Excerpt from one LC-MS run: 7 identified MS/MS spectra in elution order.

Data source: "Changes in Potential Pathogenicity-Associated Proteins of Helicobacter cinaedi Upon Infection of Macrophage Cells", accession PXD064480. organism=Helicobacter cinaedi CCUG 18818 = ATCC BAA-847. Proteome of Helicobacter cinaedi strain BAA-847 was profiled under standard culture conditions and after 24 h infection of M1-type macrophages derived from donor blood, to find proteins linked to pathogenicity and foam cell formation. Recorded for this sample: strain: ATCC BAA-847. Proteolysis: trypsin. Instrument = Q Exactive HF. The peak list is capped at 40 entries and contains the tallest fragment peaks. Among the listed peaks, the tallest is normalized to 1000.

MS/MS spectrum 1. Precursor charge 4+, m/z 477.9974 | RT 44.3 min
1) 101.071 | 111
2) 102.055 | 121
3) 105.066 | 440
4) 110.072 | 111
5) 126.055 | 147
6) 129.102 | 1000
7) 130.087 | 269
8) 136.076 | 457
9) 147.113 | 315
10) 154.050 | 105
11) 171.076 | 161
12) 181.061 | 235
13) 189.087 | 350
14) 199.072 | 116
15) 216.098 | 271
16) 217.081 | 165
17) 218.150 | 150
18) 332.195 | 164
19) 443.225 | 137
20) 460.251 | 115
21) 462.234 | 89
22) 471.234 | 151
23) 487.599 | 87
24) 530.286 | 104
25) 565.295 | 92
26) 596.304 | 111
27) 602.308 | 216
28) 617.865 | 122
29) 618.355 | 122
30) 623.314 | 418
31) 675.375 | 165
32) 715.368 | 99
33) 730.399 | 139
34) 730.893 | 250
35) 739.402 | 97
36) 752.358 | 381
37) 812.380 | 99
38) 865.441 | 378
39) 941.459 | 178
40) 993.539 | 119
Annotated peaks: 147.113: y1 +K, 218.150: y2 +A, 332.195: y3 +N, 460.251: y4 +Q, 623.314: y5 +Y, 752.358: y6 +E, 865.441: y7 +L, 993.539: y8 +K, 617.865: y10++ +KL, 675.375: y11++ +D, 739.402: y12++ +Q, 565.295: y14+++ +SE, 216.098: b2 +SQ, 129.102: y1-H2O, 130.087: y1-NH3, 443.225: y4-NH3, 730.399: y12-H2O++, 730.893: y12-NH3++, 199.072: b2-NH3, 189.087: internal SE-CO, 217.081: internal SE, 101.071: imm Q, 102.055: imm E, 136.076: imm Y
Suggested sequence: SQSEQDKLKLEYQNAK 99%

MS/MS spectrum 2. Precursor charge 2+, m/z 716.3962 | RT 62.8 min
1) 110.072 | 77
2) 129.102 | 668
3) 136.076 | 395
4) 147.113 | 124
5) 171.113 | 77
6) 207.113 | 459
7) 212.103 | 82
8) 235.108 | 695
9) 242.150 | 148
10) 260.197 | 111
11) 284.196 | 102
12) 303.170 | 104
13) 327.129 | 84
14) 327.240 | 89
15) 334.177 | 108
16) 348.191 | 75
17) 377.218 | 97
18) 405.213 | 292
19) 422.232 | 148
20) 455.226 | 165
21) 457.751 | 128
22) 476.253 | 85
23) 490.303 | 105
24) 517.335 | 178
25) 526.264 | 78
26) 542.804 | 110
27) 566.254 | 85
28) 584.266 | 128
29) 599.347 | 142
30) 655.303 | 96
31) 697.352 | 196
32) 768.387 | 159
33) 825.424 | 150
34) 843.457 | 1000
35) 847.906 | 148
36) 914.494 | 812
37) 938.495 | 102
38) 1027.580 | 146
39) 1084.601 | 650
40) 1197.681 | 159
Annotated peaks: 147.113: y1 +K, 260.197: y2 +L, 517.335: y4 +KE, 843.457: y7 +PND, 422.232: y7++, 914.494: y8 +A, 457.751: y8++, 1027.580: y9 +I, 1084.601: y10 +G, 542.804: y10++, 1197.681: y11 +I, 599.347: y11++, 235.108: b2 +YA, 348.191: b3 +I, 405.213: b4 +G, 129.102: y1-H2O, 207.113: a2, 377.218: a4, 171.113: internal IG, 212.103: internal PN, 242.150: internal AIG, 284.196: internal IGI, 327.129: internal PND, 455.226: internal PNDK, 584.266: internal PNDKE, 697.352: internal PNDKEL, 136.076: imm Y
Suggested sequence: YAIGIAPNDKELK 99%

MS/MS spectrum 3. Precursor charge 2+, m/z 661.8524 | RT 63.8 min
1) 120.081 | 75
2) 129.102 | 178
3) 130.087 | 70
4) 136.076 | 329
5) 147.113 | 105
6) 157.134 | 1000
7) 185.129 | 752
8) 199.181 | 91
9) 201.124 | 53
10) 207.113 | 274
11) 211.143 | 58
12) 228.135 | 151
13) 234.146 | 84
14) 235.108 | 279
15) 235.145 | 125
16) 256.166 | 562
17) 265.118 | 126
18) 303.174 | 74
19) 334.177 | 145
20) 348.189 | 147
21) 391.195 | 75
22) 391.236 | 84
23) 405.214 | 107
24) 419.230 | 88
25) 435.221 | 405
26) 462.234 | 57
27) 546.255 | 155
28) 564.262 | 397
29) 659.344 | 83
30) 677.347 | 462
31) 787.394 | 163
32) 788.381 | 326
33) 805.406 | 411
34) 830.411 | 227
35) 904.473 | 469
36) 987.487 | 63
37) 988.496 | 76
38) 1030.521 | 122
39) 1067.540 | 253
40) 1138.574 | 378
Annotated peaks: 147.113: y1 +K, 234.146: y2 +S, 348.189: y3 +N, 435.221: y4 +S, 564.262: y5 +E, 677.347: y6 +I, 805.406: y7 +Q, 904.473: y8 +V, 1067.540: y9 +Y, 1138.574: y10 +A, 185.129: b2 +AI, 256.166: b3 +A, 419.230: b4 +Y, 129.102: y1-H2O, 130.087: y1-NH3, 546.255: y5-H2O, 787.394: y7-H2O, 788.381: y7-NH3, 157.134: a2, 391.236: a4, 207.113: internal AY-CO, 228.135: internal VQ, 235.108: internal AY, 334.177: internal AYV, 391.195: internal YVQ, 462.234: internal AYVQ, 136.076: imm Y
Suggested sequence: AIAYVQIESNSK 99%

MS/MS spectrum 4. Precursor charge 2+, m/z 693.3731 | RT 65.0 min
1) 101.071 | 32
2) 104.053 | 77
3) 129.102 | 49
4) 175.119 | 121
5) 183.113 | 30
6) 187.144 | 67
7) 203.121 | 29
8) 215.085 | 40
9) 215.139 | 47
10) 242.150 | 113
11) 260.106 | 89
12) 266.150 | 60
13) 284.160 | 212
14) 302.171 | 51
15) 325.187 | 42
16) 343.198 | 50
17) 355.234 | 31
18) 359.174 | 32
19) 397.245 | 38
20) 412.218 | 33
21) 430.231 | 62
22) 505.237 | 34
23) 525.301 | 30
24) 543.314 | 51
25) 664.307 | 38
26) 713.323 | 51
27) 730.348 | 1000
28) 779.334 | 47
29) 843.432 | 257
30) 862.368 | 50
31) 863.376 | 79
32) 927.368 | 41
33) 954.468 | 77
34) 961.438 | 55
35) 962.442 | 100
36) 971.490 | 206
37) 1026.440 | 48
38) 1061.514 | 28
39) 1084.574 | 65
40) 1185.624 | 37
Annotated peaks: 175.119: y1 +R, 505.237: y4 +SQD, 730.348: y6 +PQ, 843.432: y7 +I, 971.490: y8 +Q, 1084.574: y9 +L, 1185.624: y10 +T, 302.171: b3 +IST, 543.314: b5 +LQ, 713.323: y6-NH3, 954.468: y8-NH3, 183.113: b2-H2O, 284.160: b3-H2O, 397.245: b4-H2O, 525.301: b5-H2O, 187.144: internal TL-CO, 215.139: internal TL, 242.150: internal LQ, 325.187: internal TLQ-H2O, 343.198: internal TLQ, 355.234: internal LQI, 430.231: internal STLQ, 101.071: imm Q
Suggested sequence: ISTLQIPQSQDR 99%
Probably co-isolated: GAMVVM(+15.99)DMAESAR (2+, m/z 692.31): 260.106: b3, 359.174: b4, 664.307: y6, 779.334: y7

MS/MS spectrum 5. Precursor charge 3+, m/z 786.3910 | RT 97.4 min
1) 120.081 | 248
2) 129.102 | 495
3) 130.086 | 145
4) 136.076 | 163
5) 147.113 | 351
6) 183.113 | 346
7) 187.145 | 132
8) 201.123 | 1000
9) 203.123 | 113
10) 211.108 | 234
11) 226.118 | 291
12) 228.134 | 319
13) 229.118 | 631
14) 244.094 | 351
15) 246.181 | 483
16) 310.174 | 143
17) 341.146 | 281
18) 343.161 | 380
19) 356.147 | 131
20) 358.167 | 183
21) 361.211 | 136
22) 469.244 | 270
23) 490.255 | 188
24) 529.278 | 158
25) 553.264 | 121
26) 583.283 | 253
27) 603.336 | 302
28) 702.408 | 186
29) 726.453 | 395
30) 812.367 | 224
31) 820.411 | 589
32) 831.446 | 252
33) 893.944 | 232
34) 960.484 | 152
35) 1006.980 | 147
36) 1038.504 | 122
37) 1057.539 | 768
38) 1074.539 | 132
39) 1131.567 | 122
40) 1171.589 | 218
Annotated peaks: 147.113: y1 +K, 246.181: y2 +V, 361.211: y3 +D, 490.255: y4 +E, 603.336: y5 +L, 702.408: y6 +V, 831.446: y7 +E, 960.484: y8 +E, 1057.539: y9 +P, 529.278: y9++, 1171.589: y10 +N, 820.411: y14++, 893.944: y15++ +F, 229.118: b2 +EV, 129.102: y1-H2O, 130.086: y1-NH3, 1006.980: y17-NH3++, 211.108: b2-H2O, 310.174: b3-H2O, 553.264: b5-H2O, 201.123: a2, 226.118: internal PQ, 228.134: internal VQ, 244.094: internal QD, 341.146: internal PQD, 343.161: internal VQD, 356.147: internal PEE, 469.244: internal PQDK, 583.283: internal PQDKN, 120.081: imm F
Suggested sequence: EVVQDFPQDKNPEEVLEDVK 99%

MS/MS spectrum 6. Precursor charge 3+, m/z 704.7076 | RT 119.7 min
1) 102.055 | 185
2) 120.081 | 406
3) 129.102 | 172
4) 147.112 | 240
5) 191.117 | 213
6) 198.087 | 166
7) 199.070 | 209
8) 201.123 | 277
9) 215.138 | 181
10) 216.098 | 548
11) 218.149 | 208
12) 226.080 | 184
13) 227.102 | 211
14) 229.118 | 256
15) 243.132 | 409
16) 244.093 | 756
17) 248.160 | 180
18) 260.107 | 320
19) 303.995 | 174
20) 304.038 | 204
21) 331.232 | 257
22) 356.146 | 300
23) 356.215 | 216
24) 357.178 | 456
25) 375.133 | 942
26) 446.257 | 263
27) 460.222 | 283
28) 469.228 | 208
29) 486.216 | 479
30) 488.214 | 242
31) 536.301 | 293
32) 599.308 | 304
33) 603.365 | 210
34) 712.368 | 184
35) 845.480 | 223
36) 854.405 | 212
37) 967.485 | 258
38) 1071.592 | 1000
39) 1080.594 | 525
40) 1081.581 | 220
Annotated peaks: 147.112: y1 +K, 248.160: y2 +T, 603.365: y5 +LEL, 1071.592: y9, 536.301: y9++, 244.093: b2 +NE, 357.178: b3 +L, 486.216: b4 +E, 599.308: b5 +I, 129.102: y1-H2O, 226.080: b2-H2O, 216.098: a2, 356.146: internal PEE, 356.215: internal LEI, 469.228: internal PEEI, 102.055: imm E
Suggested sequence: NELEIINNTPEEILELTK 90%

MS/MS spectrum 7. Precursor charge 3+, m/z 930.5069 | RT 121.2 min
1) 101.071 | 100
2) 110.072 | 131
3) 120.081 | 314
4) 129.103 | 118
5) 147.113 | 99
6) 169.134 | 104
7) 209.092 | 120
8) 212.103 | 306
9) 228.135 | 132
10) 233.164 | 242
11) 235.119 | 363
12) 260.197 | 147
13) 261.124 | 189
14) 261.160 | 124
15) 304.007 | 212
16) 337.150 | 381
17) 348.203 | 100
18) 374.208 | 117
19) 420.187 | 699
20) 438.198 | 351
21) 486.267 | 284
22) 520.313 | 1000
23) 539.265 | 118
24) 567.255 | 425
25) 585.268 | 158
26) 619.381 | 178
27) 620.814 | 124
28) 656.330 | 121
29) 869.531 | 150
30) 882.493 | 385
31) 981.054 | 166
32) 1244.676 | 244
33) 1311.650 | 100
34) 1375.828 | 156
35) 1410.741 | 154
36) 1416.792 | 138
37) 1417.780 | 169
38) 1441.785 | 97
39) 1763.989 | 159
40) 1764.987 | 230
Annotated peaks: 147.113: y1 +K, 260.197: y2 +L, 520.313: y4 +PY, 619.381: y5 +V, 869.531: y7 +HI, 1416.792: y12, 1763.989: y15 +PHL, 882.493: y15++, 129.103: y1-H2O, 209.092: b2-H2O, 337.150: b3-H2O, 438.198: b4-H2O, 585.268: b5-H2O, 212.103: internal NP, 228.135: internal LN, 233.164: internal FL-CO, 235.119: internal PH, 261.124: internal PY, 261.160: internal FL, 348.203: internal PHL, 374.208: internal PYL, 101.071: imm Q, 110.072: imm H, 120.081: imm F, 1764.987: y15 13C
Suggested sequence: EPQTFLNPVPHLSFVVDHIVPYLK 90%